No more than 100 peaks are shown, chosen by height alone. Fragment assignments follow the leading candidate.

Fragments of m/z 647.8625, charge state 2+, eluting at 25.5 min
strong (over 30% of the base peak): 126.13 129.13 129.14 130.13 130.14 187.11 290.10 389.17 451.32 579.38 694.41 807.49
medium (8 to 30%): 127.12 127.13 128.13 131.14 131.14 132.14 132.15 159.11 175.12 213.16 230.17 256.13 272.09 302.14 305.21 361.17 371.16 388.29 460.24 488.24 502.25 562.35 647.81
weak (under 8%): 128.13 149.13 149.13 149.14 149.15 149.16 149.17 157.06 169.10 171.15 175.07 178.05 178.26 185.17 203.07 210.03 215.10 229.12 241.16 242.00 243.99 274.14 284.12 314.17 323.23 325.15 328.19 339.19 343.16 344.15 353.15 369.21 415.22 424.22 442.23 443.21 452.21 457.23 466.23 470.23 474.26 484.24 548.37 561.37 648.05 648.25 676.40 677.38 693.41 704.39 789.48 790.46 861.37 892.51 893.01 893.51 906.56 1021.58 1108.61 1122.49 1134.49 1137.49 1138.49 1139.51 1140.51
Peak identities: tag reporter 126.13 | tag reporter 127.12 | tag reporter 127.13 | tag reporter 128.13 | tag reporter 128.13 | tag reporter 129.13 | tag reporter 129.14 | tag reporter 130.13 | tag reporter 130.14 | tag reporter 131.14 | tag reporter 131.14 | tag reporter 132.14 | tag reporter 132.15 | int SS-H2O 157.06 | a2 159.11 | b2-H2O 169.10 | int SS 175.07 | int VI-CO 185.17 | b2 187.11 | int SD 203.07 | int VI 213.16 | int DV 215.10 | int ID 229.12 | b3-H2O 256.13 | int SSD-H2O 272.09 | b3 274.14 | int SDV-H2O 284.12 | int SSD 290.10 | int SDV 302.14 | intact tag 305.21 | int DVI 328.19 | a4 361.17 | b4-H2O 371.16 | b4 389.17 | int SDVI 415.22 | int DVID 443.21 | y1 451.32 | a5 460.24 | b5-H2O 470.23 | b5 488.24 | y2-H2O 561.37 | y2-NH3 562.35 | y2 579.38 | y3-H2O 676.40 | y3-NH3 677.38 | y3 694.41 | y4-H2O 789.48 | y4-NH3 790.46 | y4 807.49 | y5 906.56 | y6 1021.58 | y7 1108.61
Leading candidate: VSSDVIDQK(tmtpro)
Confidence in the match: very strong
Elemental formula: C49[13C]7H96N12[15N]2O20
Precursor error: +0.3 ppm
Explained intensity: 83%
From protein: Eukaryotic translation initiation factor 3 subunit L (Eif3l, Q8QZY1)
Residues: 79-87
Protein's organism: Mus musculus
Order not fixed by the main ion series: V1-S2

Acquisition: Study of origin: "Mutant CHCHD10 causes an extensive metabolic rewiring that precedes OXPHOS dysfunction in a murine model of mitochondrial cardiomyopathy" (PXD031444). The sample was taken from Mus musculus. Digestion of the proteins employed trypsin. Instrument used: Orbitrap Fusion Lumos. Fragmentation used: HCD.